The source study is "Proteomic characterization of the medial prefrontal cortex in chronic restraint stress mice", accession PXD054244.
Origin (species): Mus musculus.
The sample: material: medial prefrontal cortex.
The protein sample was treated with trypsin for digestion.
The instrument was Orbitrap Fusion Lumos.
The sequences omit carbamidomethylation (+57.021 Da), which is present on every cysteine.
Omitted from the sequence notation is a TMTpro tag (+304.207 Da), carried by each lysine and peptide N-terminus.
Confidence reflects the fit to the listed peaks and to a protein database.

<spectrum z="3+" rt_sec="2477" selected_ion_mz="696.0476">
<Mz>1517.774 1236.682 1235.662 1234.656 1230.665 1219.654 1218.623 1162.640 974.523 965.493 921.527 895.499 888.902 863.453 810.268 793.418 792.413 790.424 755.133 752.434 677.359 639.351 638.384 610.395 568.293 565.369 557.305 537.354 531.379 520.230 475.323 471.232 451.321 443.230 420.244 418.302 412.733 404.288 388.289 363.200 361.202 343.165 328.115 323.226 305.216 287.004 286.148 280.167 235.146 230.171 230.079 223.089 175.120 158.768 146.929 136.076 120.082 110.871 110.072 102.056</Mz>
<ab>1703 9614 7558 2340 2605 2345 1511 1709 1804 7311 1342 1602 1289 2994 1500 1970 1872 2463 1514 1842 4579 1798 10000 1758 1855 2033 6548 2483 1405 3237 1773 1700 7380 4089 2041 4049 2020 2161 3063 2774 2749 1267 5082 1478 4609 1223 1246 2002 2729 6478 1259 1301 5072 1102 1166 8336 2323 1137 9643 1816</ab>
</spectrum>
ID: IGYPDDIISNENK
Posterior probability: 0.90
Formula: C80[13C]14H150N18[15N]4O30
Calculated monoisotopic mass: 2085.1239 Da
Matched intensity: 36%
Bonds covered: 8 of 12
From protein: Neprilysin (Mme, Q61391)
Position in protein: 480-492
Species: Mus musculus
Precursor neutral mass: 2085.121 Da
Peak annotations: b3 at 638.38, y8 at 1236.68, Imm-Y at 136.08, y1 at 451.32, b6 at 965.49, internal-PDD at 328.12, tag ion at 305.22, b1 at 418.30, y8-NH3 at 1219.65, y2 at 565.37, Imm-E at 102.06, b2 at 475.32, a3 at 610.40, y5 at 895.50